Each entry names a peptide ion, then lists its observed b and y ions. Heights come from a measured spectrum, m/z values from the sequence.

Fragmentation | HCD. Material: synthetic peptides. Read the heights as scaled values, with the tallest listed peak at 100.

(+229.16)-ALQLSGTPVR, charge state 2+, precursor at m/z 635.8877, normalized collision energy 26
peak 175.1190 / 100 y_1,
peak 900.5352 / 97 b_7,
peak 970.5680 / 66 y_9,
peak 1096.6564 / 56 b_9,
peak 301.2073 / 53 b_1,
peak 857.4839 / 45 y_8,
peak 542.3500 / 40 b_3,
peak 414.2914 / 37 b_2,
peak 729.4254 / 36 y_7,
peak 616.3413 / 30 y_6,
peak 655.4340 / 30 b_4,
peak 371.2401 / 20 y_3,
peak 742.4661 / 18 b_5,
peak 799.4875 / 15 b_6,
peak 529.3093 / 14 y_5

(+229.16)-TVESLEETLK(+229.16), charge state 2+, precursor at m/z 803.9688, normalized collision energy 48
peak 331.2179 / 100 b_1,
peak 376.2757 / 54 y_1,
peak 559.3289 / 51 b_3,
peak 646.3609 / 39 b_4,
peak 430.2863 / 37 b_2,
peak 489.3598 / 16 y_2,
peak 888.4876 / 16 b_6,
peak 590.4075 / 12 y_3,
peak 759.4450 / 12 b_5,
peak 1017.5302 / 8 b_7,
peak 719.4501 / 6 y_4,
peak 848.4927 / 4 y_5,
peak 1048.6088 / 2 y_7,
peak 1118.5779 / 2 b_8

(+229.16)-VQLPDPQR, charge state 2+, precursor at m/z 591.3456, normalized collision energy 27
peak 400.2303 / 100 y_3,
peak 782.4610 / 54 b_5,
peak 175.1190 / 6 y_1,
peak 570.3813 / 6 b_3,
peak 329.2386 / 5 b_1,
peak 457.2972 / 4 b_2,
peak 612.3100 / 2 y_5,
peak 853.4526 / 1 y_7

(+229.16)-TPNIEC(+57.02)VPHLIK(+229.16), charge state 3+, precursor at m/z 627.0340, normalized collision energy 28
peak 418.7814 / 100 y_5(2+),
peak 836.5555 / 62 y_5,
peak 489.3598 / 50 y_2,
peak 602.4438 / 38 y_3,
peak 639.3291 / 38 b_9(2+),
peak 1043.5393 / 38 b_7,
peak 376.2757 / 25 y_1,
peak 695.8712 / 25 b_10(2+),
peak 784.4402 / 25 b_5,
peak 944.4709 / 25 b_6,
peak 331.2179 / 12 b_1,
peak 370.2550 / 12 y_4(2+),
peak 739.5027 / 12 y_4,
peak 774.9421 / 12 y_11(2+)

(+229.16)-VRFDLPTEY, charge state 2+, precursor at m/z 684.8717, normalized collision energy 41
peak 374.2212 / 100 b_4(2+),
peak 747.4351 / 47 b_4,
peak 479.2896 / 11 b_6(2+),
peak 182.0812 / 9 y_1,
peak 860.5192 / 8 b_5,
peak 430.7632 / 7 b_5(2+),
peak 529.8134 / 5 b_7(2+),
peak 329.2386 / 4 b_1,
peak 485.3397 / 4 b_2,
peak 594.3347 / 4 b_8(2+),
peak 509.2242 / 3 y_4,
peak 632.4081 / 2 b_3,
peak 1058.6196 / 1 b_7